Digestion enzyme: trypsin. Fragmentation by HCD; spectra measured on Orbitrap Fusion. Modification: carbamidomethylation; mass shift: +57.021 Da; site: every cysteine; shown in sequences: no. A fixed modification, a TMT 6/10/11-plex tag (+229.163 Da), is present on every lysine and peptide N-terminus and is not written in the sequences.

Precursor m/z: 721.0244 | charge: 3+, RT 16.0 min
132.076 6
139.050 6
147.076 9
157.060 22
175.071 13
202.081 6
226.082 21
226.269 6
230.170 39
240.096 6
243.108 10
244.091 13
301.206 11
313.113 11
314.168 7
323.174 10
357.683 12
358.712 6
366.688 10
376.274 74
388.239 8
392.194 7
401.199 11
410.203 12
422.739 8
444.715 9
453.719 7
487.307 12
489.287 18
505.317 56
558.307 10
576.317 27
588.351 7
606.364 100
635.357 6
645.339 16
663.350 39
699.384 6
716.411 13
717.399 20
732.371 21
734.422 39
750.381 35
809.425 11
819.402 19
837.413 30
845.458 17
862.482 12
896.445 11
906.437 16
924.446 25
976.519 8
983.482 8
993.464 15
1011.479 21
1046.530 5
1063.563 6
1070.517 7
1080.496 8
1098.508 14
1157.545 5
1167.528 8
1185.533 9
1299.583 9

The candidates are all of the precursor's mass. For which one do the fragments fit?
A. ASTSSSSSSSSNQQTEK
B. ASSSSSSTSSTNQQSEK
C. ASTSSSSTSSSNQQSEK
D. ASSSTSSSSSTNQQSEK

Result: A, ASTSSSSSSSSNQQTEK.

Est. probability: 0.99
Ion assignments:
147.076 int. SS-28
157.060 int. SS-18
175.071 int. SS
202.081 int. SN
230.170 tag ion
243.108 int. NQ
301.206 b1
358.712 y4-18^2
376.274 y1
388.239 b2
422.739 y5-18^2
487.307 y2-18
489.287 b3
505.317 y2
558.307 b4-18
576.317 b4
588.351 y3-18
606.364 y3
635.357 a5
645.339 b5-18
663.350 b5
716.411 y4-18
717.399 y4-17
732.371 b6-18
734.422 y4
750.381 b6
819.402 b7-18
837.413 b7
845.458 y5-17
862.482 y5
896.445 a8
906.437 b8-18
924.446 b8
976.519 y6
983.482 a9
993.464 b9-18
1011.479 b9
1046.530 y7-17
1063.563 y7
1070.517 a10
1080.496 b10-18
1098.508 b10
1157.545 a11
1167.528 b11-18
1185.533 b11
1299.583 b12